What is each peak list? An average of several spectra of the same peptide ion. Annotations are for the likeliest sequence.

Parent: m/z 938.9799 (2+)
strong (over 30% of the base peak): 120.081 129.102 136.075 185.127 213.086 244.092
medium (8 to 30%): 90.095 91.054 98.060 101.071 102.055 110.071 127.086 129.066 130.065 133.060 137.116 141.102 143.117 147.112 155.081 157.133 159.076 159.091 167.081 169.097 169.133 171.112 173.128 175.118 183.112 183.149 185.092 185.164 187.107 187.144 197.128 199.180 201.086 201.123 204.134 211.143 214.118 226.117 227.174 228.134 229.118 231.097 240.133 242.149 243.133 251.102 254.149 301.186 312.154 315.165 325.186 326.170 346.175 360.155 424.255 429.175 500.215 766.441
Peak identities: 185.13: y1, 102.06: a1, 159.08: a2, 120.08: imm F
Proposed peptides:
* EGFSTLASTIETLAAAER[Label:13C(6)15N(4)] [0.60]
* PLDQLM[Oxidation]RYVQEQRGK [0.10]
* something else [0.30]

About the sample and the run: The sample material stems from Escherichia coli. MS2 fragmentation method: HCD.